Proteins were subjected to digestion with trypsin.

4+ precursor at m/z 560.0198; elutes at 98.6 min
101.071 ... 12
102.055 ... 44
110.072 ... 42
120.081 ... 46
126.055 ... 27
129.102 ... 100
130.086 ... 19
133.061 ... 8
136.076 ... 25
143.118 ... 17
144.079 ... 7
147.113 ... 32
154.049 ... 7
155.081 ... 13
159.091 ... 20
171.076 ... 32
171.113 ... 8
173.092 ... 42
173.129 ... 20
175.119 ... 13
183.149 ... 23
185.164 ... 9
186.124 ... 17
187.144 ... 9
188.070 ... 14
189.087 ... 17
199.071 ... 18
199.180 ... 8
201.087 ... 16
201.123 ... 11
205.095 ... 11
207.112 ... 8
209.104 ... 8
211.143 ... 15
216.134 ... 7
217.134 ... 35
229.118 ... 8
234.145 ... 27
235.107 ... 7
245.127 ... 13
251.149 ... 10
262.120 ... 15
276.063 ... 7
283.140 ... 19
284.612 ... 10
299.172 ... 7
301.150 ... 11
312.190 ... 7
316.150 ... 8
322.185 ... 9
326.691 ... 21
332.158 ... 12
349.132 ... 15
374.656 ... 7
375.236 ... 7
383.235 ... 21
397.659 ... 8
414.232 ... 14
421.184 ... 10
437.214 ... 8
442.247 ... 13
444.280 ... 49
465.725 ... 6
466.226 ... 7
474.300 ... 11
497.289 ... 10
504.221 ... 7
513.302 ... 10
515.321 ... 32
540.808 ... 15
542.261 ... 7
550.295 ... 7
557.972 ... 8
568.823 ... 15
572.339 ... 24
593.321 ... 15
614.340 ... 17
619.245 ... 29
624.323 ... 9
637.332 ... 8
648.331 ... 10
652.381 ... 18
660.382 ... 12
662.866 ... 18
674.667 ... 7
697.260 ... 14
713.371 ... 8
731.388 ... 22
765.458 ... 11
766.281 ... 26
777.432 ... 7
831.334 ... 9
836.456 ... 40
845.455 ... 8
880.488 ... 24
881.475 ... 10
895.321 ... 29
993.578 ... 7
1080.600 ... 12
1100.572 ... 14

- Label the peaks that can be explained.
  129.102: y1-H2O, 444.280: y4, 120.081: immonium F, 102.055: a1, 110.072: immonium H, 147.113: y1, 515.321: y5, 895.321: b8-H2O, 619.245: b6-H2O, 234.145: y2, 766.281: b7-H2O, 880.488: y8, 326.691: y6++, 383.235: y7++, 130.086: y1-NH3, 199.071: b2-H2O, 662.866: y12++, 652.381: y6, 189.087: a2, 614.340: y11++, 540.808: y10++, 697.260: internal-PAHDM[+15.9949]E, 442.247: y12+++, 332.158: internal-PFS, 1080.600: y10, 765.458: y7, 497.289: y9++, 421.184: internal-PAHD, 322.185: internal-LHA, 316.150: internal-SID, 437.214: internal-DLHA, 216.134: y2-H2O, 504.221: b5-H2O, 993.578: y9

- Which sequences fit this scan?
  1) ESPAHDM[+15.9949]EPFSIDLHAPLSK: secure

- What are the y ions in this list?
  y1, y2, y4, y5, y6, y7, y8, y9, y10, y11 and y12.

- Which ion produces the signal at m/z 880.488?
  The peak at m/z 880.488 is the ion y8, which here means the last 8 residues (DLHAPLSK), charge 1+.

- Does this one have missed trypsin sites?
  None.